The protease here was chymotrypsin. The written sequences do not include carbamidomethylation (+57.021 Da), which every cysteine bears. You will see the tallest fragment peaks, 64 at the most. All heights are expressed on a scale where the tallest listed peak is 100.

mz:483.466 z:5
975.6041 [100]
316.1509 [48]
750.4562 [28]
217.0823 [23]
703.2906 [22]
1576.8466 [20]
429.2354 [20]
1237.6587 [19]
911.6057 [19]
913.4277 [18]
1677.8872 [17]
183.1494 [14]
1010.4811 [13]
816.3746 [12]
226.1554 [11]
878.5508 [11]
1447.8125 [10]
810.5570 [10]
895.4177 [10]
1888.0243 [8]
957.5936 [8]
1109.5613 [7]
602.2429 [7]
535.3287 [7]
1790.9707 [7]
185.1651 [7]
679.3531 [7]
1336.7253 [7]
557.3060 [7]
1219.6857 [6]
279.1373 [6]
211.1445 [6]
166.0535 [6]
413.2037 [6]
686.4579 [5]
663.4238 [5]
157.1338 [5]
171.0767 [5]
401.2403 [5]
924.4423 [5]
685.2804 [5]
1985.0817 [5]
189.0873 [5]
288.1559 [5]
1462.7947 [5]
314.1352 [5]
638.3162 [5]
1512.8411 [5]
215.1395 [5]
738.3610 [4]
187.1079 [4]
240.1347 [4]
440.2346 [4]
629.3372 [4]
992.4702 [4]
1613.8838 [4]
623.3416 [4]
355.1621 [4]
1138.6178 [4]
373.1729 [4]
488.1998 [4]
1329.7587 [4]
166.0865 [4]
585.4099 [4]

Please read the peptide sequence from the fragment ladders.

At charge 5+, a precursor m/z of 483.466 gives a neutral mass of 2412.294 Da.

y ladder, starting at 19.018 for water plus a proton, read from the C-terminus:
y1 166.0535: +147.0357 = M(+15.99)
y2 279.1373: +113.0838 = L/I
y4 535.3287: +256.1914 = a gap consistent with K + K
y5 663.4238: +128.0951 = K
y6 750.4562: +87.0324 = S
y7 878.5508: +128.0946 = K
y8 975.6041: +97.0533 = P
y ion 1462.7947: +487.1906 = an open gap
y ion 1576.8466: +114.0519 = N
y ion 1677.8872: +101.0406 = T
y ion 1790.9707: +113.0835 = L/I
y ion 1888.0243: +97.0536 = P
y ion 1985.0817: +97.0574 = P
From the last y ion up to MH+: 428.22 = an open gap

b series, N-terminal residue first, counted from a proton (1.007):
b2 217.0823: +216.0750 = possibly D + T, or E + S
b3 316.1509: +99.0686 = V
b4 429.2354: +113.0845 = L/I
b6 623.3416: +194.1062 = a gap consistent with P + P

Result: (216.0750 Da)VLPPLTN(487.1906 Da)PKSK(256.1914 Da)LM[Oxidation], incomplete where a mass is shown. I and L are not distinguished.

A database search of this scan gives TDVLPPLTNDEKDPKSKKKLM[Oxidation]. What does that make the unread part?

- TD: calculated 216.075, observed 216.0750
- DEKD: calculated 487.191, observed 487.1906
- KK: calculated 256.190, observed 256.1914
Calculated mass 2412.293 Da; observed 2412.294 Da.

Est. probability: 99%
Fragment annotation:
m/z 166.0535: y1
m/z 183.1494: LP-CO internal
m/z 189.0873: a2
m/z 211.1445: LP internal
m/z 215.1395: y2-CH4SO
m/z 217.0823: b2
m/z 226.1554: PK internal
m/z 279.1373: y2
m/z 288.1559: a3
m/z 316.1509: b3
m/z 355.1621: DEK-H2O internal
m/z 373.1729: DEK internal
m/z 401.2403: a4
m/z 429.2354: b4
m/z 488.1998: DEKD internal
m/z 535.3287: y4
m/z 623.3416: b6
m/z 638.3162: PPLTND internal
m/z 663.4238: y5
m/z 686.4579: y6-CH4SO
m/z 750.4562: y6
m/z 878.5508: y7
m/z 911.6057: y8-CH4SO
m/z 957.5936: y8-H2O
m/z 975.6041: y8
m/z 1329.7587: y11-H2O
m/z 1462.7947: y12
m/z 1512.8411: y13-CH4SO
m/z 1576.8466: y13
m/z 1613.8838: y14-CH4SO
m/z 1677.8872: y14
m/z 1790.9707: y15
m/z 1888.0243: y16
m/z 1985.0817: y17